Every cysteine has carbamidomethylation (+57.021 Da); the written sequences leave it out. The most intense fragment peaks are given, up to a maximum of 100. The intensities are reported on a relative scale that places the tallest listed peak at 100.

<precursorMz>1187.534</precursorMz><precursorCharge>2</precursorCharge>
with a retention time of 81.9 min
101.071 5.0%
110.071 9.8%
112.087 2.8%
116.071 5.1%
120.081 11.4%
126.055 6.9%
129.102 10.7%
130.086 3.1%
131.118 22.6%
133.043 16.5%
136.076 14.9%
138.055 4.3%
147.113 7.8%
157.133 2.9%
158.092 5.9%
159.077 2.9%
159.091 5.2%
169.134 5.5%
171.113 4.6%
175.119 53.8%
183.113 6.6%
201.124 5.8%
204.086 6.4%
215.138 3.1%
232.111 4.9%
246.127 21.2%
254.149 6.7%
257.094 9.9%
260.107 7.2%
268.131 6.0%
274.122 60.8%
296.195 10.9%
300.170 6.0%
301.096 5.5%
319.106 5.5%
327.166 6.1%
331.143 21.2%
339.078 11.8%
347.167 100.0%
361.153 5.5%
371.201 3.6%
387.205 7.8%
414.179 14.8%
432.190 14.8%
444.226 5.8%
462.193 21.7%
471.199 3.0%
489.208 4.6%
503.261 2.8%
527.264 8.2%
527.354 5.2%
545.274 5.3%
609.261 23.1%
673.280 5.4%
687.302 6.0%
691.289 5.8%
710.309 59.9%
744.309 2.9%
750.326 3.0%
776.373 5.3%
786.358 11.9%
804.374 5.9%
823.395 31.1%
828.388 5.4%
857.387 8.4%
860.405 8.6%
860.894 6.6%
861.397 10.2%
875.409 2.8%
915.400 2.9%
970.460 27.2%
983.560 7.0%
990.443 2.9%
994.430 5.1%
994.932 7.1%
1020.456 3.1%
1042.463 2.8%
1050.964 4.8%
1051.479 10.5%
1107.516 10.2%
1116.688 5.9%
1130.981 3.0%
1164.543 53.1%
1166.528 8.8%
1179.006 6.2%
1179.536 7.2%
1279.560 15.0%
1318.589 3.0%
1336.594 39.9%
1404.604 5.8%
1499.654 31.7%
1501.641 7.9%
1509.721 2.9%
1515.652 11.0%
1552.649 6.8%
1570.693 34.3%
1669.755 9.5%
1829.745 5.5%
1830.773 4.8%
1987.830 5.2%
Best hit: LCLGTCVAYGDGHFITFDGDR 0.99
Molecular formula: C103H152N28O33S2
Calculated mass: 2373.0518 Da
Share of listed intensity explained: 72%
Bonds covered: 19 of 20
Species: Homo sapiens
Measured neutral mass: 2373.053 Da
Stretches of unproven order: G19-D20
Interpreted peaks: 110.071 is Imm-H, 112.087 is Imm-R-NH3, 120.081 is Imm-F, 133.043 is Imm-C(cam), 136.076 is Imm-Y, 158.092 is y(1)-NH3, 159.077 is int GT, 171.113 is int LG, 175.119 is y(1), 215.138 is int IT, 232.111 is int CV-CO, 246.127 is a(2), 260.107 is int CV, 274.122 is b(2), 301.096 is int GTC-H2O, 319.106 is int GTC, 331.143 is int CLG, 347.167 is y(3), 361.153 is int TCV, 387.205 is b(3), 432.190 is int CLGT, 444.226 is b(4), 462.193 is y(4), 527.264 is b(5)-H2O, 545.274 is b(5), 609.261 is y(5), 687.302 is b(6)-H2O, 710.309 is y(6), 750.326 is y(13)++, 776.373 is a(7), 786.358 is b(7)-H2O, 804.374 is b(7), 823.395 is y(7), 875.409 is b(8), 915.400 is y(16)++, 970.460 is y(8), 994.430 is y(18)++, 994.932 is y(18)++ M+1, 1020.456 is b(9)-H2O, 1042.463 is y(19)-NH3++, 1050.964 is y(19)++, 1107.516 is y(9), 1130.981 is y(20)++, 1164.543 is y(10), 1179.006 is p-NH3++, 1279.560 is y(11), 1318.589 is y(12)-H2O, 1336.594 is y(12), 1404.604 is b(13), 1499.654 is y(13), 1570.693 is y(14), 1669.755 is y(15)

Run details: Species listed for the study: Mycobacterium tuberculosis and Homo sapiens. Sample conditions: extract: FASP tryptic digest. Proteins were cut into peptides with trypsin. Spectra were recorded on Q Exactive using HCD fragmentation.